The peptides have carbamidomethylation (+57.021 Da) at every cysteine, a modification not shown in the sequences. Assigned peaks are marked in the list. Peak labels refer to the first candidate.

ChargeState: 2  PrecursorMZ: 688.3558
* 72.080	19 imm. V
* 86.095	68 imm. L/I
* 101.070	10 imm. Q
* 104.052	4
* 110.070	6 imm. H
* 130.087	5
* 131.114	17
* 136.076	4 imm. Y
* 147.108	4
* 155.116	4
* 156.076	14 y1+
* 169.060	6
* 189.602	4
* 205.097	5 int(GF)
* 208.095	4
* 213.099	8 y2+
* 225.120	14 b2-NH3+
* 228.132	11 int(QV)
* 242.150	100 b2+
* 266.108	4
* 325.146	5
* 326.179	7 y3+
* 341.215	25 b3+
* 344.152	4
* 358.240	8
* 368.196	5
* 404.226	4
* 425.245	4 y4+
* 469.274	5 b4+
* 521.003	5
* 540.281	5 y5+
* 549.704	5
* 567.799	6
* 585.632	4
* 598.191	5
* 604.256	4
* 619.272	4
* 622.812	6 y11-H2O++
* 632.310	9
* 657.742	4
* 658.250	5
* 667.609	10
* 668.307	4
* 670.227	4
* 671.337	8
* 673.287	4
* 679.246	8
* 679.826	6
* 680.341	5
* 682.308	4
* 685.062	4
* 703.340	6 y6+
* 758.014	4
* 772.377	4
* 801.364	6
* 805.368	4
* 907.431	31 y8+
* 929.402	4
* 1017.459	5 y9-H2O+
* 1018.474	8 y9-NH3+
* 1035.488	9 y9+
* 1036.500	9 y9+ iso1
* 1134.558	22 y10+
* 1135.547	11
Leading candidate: LQVQGFYDVLGH, confident
Modified residues: none
Error: +2.8 ppm
Bond coverage: 9 of 11
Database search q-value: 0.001
Protein's organism: Haloferax mediterranei
Neutral mass: 1374.697 Da

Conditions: The material is from Haloferax mediterranei ATCC 33500. The study characterises the membrane proteome of the haloarchaeon Haloferax mediterranei grown anaerobically with nitrate (denitrifying conditions). Membranes were solubilised with Triton X-100 into micelles, which were enriched for denitrification enzymes by two anion-exchange chromatography steps, and the crude extract and eluates were analysed by LC-MS/MS. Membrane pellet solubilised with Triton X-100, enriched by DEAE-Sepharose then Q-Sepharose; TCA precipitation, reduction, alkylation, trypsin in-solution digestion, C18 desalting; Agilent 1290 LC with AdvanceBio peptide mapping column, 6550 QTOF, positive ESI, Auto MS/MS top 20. Recorded for this sample: strain: R-4 (ATCC 33500); material: membrane fraction (detergent micelles); genotype: wild type; treatment: anaerobic with 50 mM nitrate (denitrifying); time: 6 days anaerobic incubation; medium: 20% salt water with 0.5% yeast extract; extract: Triton X-100 solubilised membrane proteins; method: reversed-phase peptide LC, positive ESI QTOF, Auto MS/MS. Digestion protease: trypsin. Acquired with CID fragmentation.